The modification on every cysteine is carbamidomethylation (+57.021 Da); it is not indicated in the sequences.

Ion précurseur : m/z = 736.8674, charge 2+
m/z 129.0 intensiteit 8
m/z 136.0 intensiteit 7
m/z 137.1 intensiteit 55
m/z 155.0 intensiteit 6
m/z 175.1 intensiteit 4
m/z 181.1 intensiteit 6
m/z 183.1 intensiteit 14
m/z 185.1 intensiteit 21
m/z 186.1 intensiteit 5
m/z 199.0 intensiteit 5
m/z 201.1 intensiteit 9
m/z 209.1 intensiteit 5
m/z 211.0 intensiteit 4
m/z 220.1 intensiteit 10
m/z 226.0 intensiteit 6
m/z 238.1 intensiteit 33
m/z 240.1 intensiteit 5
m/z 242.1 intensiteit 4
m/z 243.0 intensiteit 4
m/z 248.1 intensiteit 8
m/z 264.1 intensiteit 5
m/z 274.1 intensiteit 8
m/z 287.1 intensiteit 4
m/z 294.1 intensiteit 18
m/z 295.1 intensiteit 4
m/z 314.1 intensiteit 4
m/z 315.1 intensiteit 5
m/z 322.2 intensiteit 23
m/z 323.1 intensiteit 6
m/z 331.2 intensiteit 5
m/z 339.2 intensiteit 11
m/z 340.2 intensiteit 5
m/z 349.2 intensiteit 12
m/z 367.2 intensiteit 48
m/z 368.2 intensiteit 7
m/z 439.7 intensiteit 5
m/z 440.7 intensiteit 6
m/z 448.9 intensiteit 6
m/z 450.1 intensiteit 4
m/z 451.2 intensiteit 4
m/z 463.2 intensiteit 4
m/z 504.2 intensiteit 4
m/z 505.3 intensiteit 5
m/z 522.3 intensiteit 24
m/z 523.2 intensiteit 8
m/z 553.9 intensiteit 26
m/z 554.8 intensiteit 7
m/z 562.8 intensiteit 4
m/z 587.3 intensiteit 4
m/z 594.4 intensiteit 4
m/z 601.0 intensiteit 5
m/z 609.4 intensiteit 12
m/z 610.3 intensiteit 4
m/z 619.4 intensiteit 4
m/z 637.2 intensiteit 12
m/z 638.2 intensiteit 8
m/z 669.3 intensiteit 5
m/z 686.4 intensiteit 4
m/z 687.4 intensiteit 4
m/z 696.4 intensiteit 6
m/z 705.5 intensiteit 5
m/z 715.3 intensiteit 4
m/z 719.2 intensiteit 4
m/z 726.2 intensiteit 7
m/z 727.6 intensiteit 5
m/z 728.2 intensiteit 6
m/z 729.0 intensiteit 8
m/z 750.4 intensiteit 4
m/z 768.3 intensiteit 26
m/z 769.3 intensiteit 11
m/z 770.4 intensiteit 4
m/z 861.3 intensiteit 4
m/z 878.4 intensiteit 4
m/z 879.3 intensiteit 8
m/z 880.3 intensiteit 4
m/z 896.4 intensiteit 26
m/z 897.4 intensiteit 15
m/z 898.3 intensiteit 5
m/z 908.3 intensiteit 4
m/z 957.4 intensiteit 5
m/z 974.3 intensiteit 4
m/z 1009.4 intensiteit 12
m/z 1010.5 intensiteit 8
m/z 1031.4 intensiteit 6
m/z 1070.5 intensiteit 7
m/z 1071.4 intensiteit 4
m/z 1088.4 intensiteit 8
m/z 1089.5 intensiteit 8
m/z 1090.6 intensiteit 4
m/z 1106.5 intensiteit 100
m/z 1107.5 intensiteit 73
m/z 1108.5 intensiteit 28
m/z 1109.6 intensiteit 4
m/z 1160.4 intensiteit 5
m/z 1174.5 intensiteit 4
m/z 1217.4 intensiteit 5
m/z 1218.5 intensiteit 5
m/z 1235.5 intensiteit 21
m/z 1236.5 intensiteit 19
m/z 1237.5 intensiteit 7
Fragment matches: {"y_1 +R[Label:13C(6)15N(4)]": 185.1, "y_2 +H": 322.2, "y_3 +E": 451.2, "y_4 +A": 522.3, "y_5 +D": 637.2, "y_6 +M": 768.3, "y_7 +Q": 896.4, "y_8 +I": 1009.4, "y_9 +P": 1106.5, "y_9(2+)": 553.9, "y_10 +E": 1235.5, "b_2 +TK[Label:13C(6)15N(2)]": 238.1, "b_3 +E": 367.2, "b_6 +PIQ": 705.5, "y_4-H2O": 504.2, "y_6-H2O": 750.4, "y_7-H2O": 878.4, "y_7-NH3": 879.3, "y_9-H2O": 1088.4, "y_10-H2O": 1217.4, "y_10-H2O(2+)": 609.4, "b_2-H2O": 220.1, "b_3-H2O": 349.2, "a_3": 339.2, "b_3 13C": 368.2, "y_4 13C": 523.2, "y_6 13C": 769.3, "y_7-NH3 13C": 880.3, "y_7 13C": 897.4, "y_8 13C": 1010.5, "y_9 13C": 1107.5, "y_10 13C": 1236.5}
Top hit: TK[Label:13C(6)15N(2)]EPIQMDAEHR[Label:13C(6)15N(4)] (0.99)
Modified residues: a heavy SILAC label on K2 and a heavy SILAC label on R12; Chemical formula: C48[13C]12H99N13[15N]6O21S; Share of listed intensity explained: 57%; Bonds covered: 10 of 11; Source protein: HAUS augmin-like complex subunit 6 (HAUS6, Q7Z4H7); Protein's organism: Homo sapiens; Measured neutral mass: 1471.720 Da; Stretches of unproven order: T1-K2

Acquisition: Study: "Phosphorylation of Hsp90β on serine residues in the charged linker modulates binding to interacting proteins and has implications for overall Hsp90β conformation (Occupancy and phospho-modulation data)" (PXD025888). The biological material was derived from Homo sapiens. Note that the instrument was Orbitrap Fusion. Fragment masses are of low resolution, good to about 0.5 m/z.